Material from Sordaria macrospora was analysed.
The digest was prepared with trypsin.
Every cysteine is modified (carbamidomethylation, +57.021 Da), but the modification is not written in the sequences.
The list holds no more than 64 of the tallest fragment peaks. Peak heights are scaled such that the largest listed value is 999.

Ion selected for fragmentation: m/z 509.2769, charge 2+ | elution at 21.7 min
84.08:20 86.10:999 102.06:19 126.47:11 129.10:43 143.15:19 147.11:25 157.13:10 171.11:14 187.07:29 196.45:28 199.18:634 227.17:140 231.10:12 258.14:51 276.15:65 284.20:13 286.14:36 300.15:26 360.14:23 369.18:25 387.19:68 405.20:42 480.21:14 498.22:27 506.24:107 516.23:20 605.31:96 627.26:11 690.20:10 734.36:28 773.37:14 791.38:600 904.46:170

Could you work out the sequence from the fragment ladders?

Precursor neutral mass is 1016.539 Da (m/z 509.2769, charge state 2+).

y series | from C-terminus | start H2O + H+ (19.018):
y1 147.11: +128.09 = K
y2 276.15: +129.04 = E
y3 405.20: +129.05 = E
y4 506.24: +101.04 = T
y5 605.31: +99.07 = V
y6 734.36: +129.05 = E
y7 791.38: +57.02 = G
y8 904.46: +113.08 = L/I
Whole peptide (MH+) minus the last y ion: 113.09 = L/I

The b series goes from the N-terminus, and its starting value is a proton (1.007):
b2 227.17: +226.16 = perhaps L/I + L/I
b3 284.20: +57.03 = G

ILGEVTEEK is the matched peptide, and its calculated mass is 1016.539 Da. Telling L from I takes more than these masses.

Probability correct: 99%
Peak identities:
86.10  imm. L/I
199.18  a2
791.38  y7
904.46  y8
227.17  b2
506.24  y4
605.31  y5
387.19  y3-H2O
276.15  y2
258.14  y2-H2O
129.10  y1-H2O
405.20  y3
286.14  GEV internal
187.07  GE internal
734.36  y6
300.15  LGE internal
147.11  y1
360.14  TEE internal
84.08  imm. K-NH3
102.06  imm. E
171.11  LG internal
773.37  y7-H2O
284.20  b3
231.10  TE internal